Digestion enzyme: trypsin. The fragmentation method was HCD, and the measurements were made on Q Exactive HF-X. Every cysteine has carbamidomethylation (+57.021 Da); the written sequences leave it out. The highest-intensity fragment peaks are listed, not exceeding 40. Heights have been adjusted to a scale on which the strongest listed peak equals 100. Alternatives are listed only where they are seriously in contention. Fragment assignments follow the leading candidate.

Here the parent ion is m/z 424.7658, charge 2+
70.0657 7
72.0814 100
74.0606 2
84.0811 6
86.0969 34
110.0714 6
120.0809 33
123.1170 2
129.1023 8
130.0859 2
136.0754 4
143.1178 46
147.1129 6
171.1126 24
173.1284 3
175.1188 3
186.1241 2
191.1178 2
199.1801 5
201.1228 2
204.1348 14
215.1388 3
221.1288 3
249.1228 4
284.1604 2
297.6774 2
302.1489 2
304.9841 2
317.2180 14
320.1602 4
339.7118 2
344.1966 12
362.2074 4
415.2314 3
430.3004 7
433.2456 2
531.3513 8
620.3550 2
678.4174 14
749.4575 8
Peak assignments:
  72.0814 immonium V
  74.0606 immonium T
  84.0811 immonium K-NH3
  86.0969 immonium L/I
  120.0809 immonium F
  129.1023 y_1-H2O
  130.0859 y_1-NH3
  143.1178 a_2
  147.1129 y_1
  171.1126 b_2
  186.1241 y_2-H2O
  204.1348 y_2
  215.1388 int TL
  221.1288 int FT-CO
  249.1228 int FT
  302.1489 int AFT-H2O
  317.2180 y_3
  320.1602 int AFT
  339.7118 y_6²⁺
  344.1966 int FTL-H2O
  362.2074 int FTL
  430.3004 y_4
  433.2456 int AFTL
  531.3513 y_5
  678.4174 y_6
  749.4575 y_7
ID: VAFTLLGK (very strong)
PTMs: none | Molecular formula: C41H69N9O10 | Monoisotopic mass: 847.5167 Da | Matched intensity: 89% | Precursor neutral mass: 847.517 Da | Stretches of unproven order: none